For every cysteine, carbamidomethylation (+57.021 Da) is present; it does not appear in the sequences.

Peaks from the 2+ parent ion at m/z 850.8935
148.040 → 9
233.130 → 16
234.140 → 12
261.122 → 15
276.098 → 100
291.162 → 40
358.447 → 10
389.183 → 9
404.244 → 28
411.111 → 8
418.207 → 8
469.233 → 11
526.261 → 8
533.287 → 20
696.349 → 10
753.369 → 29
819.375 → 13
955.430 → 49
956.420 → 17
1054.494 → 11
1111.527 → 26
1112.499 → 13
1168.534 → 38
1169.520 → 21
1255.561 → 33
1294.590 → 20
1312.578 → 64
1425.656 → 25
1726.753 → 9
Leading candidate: GAM(+15.99)LGSGGVSDGYEIGSK 99%
Modifications: oxidation on M3
Chemical formula: C70H113N19O28S
Precursor error: +0.1 ppm
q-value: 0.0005
Measured neutral mass: 1699.772 Da
Stretches of unproven order: G1-M3, S10-D11, S17-K18
Annotated peaks: {"233.130": "M(+15.99)L-CO internal", "234.140": "y2", "261.122": "M(+15.99)L internal", "276.098": "b3", "291.162": "y3", "389.183": "b4", "404.244": "y4", "469.233": "b6-CH4SO", "533.287": "y5", "696.349": "y6", "753.369": "y7", "955.430": "y9", "1054.494": "y10", "1111.527": "y11", "1168.534": "y12", "1255.561": "y13", "1294.590": "y14-H2O", "1312.578": "y14", "1425.656": "y15"}

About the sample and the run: Conditions of this sample: organism: Nicotiana benthamiana. Peptides were generated by digestion with trypsin. MS/MS on Orbitrap Exploris 480, fragmentation by HCD.